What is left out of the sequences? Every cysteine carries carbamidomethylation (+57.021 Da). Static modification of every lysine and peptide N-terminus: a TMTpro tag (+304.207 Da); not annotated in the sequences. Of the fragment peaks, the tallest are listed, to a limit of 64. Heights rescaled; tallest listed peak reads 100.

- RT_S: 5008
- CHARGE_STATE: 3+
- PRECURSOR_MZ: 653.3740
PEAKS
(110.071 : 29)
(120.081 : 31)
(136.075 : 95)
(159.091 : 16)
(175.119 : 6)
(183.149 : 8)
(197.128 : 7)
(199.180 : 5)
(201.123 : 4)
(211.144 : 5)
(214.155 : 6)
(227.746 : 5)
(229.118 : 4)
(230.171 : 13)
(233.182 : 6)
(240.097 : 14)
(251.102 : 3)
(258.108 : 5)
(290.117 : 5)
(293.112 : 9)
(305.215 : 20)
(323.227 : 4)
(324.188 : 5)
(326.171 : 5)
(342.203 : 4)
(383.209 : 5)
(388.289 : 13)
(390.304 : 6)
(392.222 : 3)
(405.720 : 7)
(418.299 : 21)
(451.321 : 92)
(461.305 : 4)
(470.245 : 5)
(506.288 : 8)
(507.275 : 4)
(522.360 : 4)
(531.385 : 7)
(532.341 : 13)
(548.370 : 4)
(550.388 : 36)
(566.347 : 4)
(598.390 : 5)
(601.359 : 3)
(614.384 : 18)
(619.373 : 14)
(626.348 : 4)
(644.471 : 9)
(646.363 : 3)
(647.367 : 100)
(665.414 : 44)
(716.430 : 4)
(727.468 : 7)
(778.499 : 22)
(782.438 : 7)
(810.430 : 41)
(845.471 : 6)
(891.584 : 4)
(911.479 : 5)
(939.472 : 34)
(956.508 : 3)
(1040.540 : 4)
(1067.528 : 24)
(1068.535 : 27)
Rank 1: LNDYEQLLDVK
Confidence: 99%
Modifications: only the fixed ones
Molecular formula: C76[13C]14H146N16[15N]4O27
Mass error: -0.8 ppm
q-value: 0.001
Termini: one end was not made by the enzyme
Peak labels:
* 451.32 = y(1)
* 550.39 = y(2)
* 665.41 = y(3)
* 778.50 = y(4)
* 891.58 = y(5)
* 418.30 = b(1)
* 532.34 = b(2)
* 647.37 = b(3)
* 810.43 = b(4)
* 939.47 = b(5)
* 1067.53 = b(6)
* 390.30 = a(1)
* 619.37 = a(3)
* 782.44 = a(4)
* 911.48 = a(5)
* 201.12 = int LD-CO
* 229.12 = int LD
* 240.10 = int EQ-H2O
* 258.11 = int EQ
* 293.11 = int YE
* 342.20 = int LLD
* 136.08 = imm(Y)
* 305.22 = whole tag
* 1068.54 = b(6) isotope

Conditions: This sample is of Homo sapiens origin. Sample conditions: material: cells. Digestion enzyme: trypsin. Fragmentation used: HCD.